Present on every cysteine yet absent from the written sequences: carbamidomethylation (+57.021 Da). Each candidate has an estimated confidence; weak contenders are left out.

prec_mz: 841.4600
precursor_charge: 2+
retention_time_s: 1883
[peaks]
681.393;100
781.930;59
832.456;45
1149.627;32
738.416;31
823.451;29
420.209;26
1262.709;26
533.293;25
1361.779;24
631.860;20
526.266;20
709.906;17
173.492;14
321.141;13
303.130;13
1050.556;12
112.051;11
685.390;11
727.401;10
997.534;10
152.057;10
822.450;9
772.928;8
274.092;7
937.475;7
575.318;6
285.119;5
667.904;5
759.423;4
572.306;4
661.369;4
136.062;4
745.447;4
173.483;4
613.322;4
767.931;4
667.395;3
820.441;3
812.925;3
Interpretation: LDKSQIHDIVLVGGST
Chance of being right: 99%
Mods: none
Molecular formula: C73H124N20O25
Calculated monoisotopic mass: 1680.9046 Da
Intensity explained: 79%
Backbone bonds with an ion: 12 of 15
From protein: Heat shock cognate 71 kDa protein (HSPA8, P11142)
Residues: 326-341
Peptide ends: one end was not made by the enzyme
Residues the ladder does not order: L1-D2, K3-Q5
Annotated peaks:
321.141 → y4
420.209 → y5
533.293 → y6
745.447 → y8
997.534 → y10
727.401 → y14²⁺
572.306 → b5
685.390 → b6
822.450 → b7
937.475 → b8
1050.556 → b9
1149.627 → b10
575.318 → b10²⁺
1262.709 → b11
631.860 → b11²⁺
1361.779 → b12
681.393 → b12²⁺
709.906 → b13²⁺
738.416 → b14²⁺
781.930 → b15²⁺
303.130 → y4-H2O
772.928 → b15-H2O²⁺
832.456 → p-H2O²⁺

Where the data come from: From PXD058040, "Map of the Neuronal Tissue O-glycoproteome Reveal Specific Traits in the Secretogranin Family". Sample origin: Homo sapiens. Sample conditions: strain: SH-SY5Y; material: conditioned culture medium (secretome); genotype: wild type; medium: serum-free RPMI. Digest: trypsin. The spectra come from Orbitrap Fusion, and fragmentation was by HCD.